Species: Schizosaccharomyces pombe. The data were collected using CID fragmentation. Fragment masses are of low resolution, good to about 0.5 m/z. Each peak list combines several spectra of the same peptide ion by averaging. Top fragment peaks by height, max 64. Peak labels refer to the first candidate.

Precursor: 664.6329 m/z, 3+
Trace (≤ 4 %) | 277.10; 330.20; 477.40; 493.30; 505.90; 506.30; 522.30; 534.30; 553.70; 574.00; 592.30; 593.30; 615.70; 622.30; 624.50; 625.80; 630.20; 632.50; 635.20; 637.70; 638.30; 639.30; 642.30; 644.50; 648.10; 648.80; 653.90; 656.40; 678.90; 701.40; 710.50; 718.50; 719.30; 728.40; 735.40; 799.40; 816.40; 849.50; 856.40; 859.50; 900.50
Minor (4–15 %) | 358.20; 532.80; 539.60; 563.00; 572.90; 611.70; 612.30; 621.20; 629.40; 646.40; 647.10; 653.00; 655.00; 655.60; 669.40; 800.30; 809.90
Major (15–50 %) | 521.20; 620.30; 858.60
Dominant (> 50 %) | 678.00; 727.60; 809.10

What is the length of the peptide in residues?
Its length is 17 residues.

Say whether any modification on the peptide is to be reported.
No modifications to list.

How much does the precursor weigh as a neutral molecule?
In daltons, 1990.877, from (m/z − 1.00728) × 3.

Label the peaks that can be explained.
y6 at 701.40 | y9++ +GHD at 505.90 | y10++ +N at 563.00 | y11++ +D at 620.30 | y12++ +D at 678.00 | y13++ +V at 727.60 | y14++ +Y at 809.10 | y15++ +V at 858.60 | y15+++ at 572.90 | b5 at 638.30 | b11++ at 646.40 | y7-NH3 at 799.40 | b3-H2O at 358.20 | b4-H2O at 521.20 | b4-H2O isotope at 522.30 | b5 isotope at 639.30

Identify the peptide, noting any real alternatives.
{"EFVYVDDNGHDQGQNVR": "confident, 99%"}